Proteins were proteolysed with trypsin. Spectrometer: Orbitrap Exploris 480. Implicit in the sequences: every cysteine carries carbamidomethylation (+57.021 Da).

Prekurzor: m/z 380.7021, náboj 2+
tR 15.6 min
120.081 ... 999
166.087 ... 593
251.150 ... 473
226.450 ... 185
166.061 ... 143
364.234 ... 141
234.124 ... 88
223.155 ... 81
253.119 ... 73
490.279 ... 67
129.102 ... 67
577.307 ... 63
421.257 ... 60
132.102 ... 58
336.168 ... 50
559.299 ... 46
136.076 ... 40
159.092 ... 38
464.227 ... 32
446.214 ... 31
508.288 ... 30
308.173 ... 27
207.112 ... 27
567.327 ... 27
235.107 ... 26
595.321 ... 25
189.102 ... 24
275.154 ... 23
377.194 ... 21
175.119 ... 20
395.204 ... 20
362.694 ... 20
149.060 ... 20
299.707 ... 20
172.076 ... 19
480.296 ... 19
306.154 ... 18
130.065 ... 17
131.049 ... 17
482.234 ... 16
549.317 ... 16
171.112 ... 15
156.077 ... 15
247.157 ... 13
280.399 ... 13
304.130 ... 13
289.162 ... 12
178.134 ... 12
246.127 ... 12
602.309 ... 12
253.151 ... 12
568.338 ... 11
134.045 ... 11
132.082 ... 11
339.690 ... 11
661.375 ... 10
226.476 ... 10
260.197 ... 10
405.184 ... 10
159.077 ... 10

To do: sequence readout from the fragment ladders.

Precursor m/z = 380.7021, charge = 2+, neutral mass = 759.390 Da.

In the b series, reading runs from the N-terminus and begins at a proton (1.007):
b2 251.150: +250.143 = perhaps H + L/I (order unknown)
b3 364.234: +113.084 = L/I
b4 421.257: +57.023 = G
b5 508.288: +87.031 = S
b6 595.321: +87.033 = S
From the final b ion to the whole peptide (MH+ minus water): 147.07 = F

Sequence with mass gaps: {250.143}LGSSF. L is written for L/I.

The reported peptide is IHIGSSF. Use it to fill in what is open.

- IH: calculated 250.143, observed 250.143
Its calculated mass is 759.392 Da, and the precursor gives 759.390.

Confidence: 95%
Peak labels:
- 120.081: Imm-F
- 166.087: y(1)
- 251.150: b(2)
- 364.234: b(3)
- 223.155: a(2)
- 253.119: y(2)
- 490.279: b(5)-H2O
- 577.307: b(6)-H2O
- 421.257: b(4)
- 508.288: b(5)
- 308.173: int(HIG)
- 567.327: a(6)
- 235.107: y(2)-H2O
- 595.321: b(6)
- 395.204: int(HIGS)
- 480.296: a(5)
- 171.112: int(IG)
- 289.162: b(6)-H2O(2+)